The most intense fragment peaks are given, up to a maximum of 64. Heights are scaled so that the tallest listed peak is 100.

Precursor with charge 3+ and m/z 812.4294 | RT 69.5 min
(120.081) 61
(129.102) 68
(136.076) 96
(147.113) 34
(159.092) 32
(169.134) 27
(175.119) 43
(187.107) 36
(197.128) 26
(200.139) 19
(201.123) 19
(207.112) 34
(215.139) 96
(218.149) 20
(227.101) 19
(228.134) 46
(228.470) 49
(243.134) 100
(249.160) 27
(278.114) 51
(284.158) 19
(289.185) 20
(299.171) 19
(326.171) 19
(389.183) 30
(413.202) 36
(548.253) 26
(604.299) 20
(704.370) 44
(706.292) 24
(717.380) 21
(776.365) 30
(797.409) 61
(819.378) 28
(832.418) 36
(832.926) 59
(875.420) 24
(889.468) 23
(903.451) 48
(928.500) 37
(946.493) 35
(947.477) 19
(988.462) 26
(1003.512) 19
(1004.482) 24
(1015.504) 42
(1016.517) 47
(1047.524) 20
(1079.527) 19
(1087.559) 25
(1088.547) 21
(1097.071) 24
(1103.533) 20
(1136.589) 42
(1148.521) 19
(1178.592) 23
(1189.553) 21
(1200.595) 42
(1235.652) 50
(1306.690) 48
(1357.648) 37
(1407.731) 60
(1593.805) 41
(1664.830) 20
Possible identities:
1) IETSINLAWTAGSNNTRFGIAAK | 99%
Modified residues: none; Error: +2.4 ppm; Matched intensity: 49%; Bonds covered: 11 of 22; Source protein: Non-selective voltage-gated ion channel VDAC3 (VDAC3, Q9Y277); Residues: 202-224; Residues the ladder does not order: I1-E2, T3-I5, G12-I20
Fragment matches:
243.13 → b2
215.14 → a2
129.10 → y1-H2O
120.08 → imm(F)
797.41 → y15^2+
1407.73 → y14
832.93 → y16^2+
1235.65 → y12
1306.69 → y13
228.13 → int(IN)
704.37 → y14^2+
1136.59 → b22-NH3^2+
1593.81 → y15
413.20 → b4-H2O
946.49 → y18^2+
147.11 → y1
159.09 → imm(W)
1097.07 → y21^2+
889.47 → y17^2+
1088.55 → y21-NH3^2+
218.15 → y2
1664.83 → y16
289.19 → y3
200.14 → y2-H2O
299.17 → int(NLA)
201.12 → y2-NH3
326.17 → b3-H2O

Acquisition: Species: Homo sapiens. Sample conditions: strain: HEK-293T; material: nuclear extract; extract: mNeonGreen-Trap immunoprecipitation. Cleavage enzyme: trypsin. Fragmentation was carried out by HCD, with Orbitrap Exploris 480 as the instrument.